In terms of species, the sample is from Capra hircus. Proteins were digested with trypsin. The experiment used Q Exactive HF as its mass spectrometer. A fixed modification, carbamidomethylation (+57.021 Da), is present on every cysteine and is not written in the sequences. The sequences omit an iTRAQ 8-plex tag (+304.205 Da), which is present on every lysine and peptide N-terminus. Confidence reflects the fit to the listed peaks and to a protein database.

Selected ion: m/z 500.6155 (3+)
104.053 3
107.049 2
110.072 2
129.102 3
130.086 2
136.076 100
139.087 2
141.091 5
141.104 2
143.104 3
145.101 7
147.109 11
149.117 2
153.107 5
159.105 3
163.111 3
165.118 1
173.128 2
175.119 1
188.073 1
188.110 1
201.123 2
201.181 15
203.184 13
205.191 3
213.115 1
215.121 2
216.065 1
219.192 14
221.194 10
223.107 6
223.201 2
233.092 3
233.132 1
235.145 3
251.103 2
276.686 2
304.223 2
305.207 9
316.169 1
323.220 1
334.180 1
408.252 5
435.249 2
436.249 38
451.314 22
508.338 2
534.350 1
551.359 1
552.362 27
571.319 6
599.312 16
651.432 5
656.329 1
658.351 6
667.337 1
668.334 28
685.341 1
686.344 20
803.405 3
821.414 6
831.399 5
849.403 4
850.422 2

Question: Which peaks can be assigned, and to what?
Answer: {"y1": 451.31, "y2": 552.36, "y2++": 276.69, "y3": 651.43, "b1": 436.25, "b2": 599.31, "b3": 686.34, "b4": 849.40, "y2-H2O": 534.35, "b3-H2O": 668.33, "b4-H2O": 831.40, "a1": 408.25, "a2": 571.32, "a3": 658.35, "a4": 821.41, "int(VT-CO)": 173.13, "int(VT)": 201.12, "int(YS-CO)": 223.11, "int(YS-H2O)": 233.09, "int(YS)": 251.10, "Imm-M": 104.05, "Imm-Y": 136.08, "tag ion": 305.21}

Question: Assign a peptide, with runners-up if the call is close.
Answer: MYSYVTK
How sure: 99%

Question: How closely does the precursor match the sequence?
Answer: The error is -4.6 ppm relative to the theoretical m/z of 500.6178.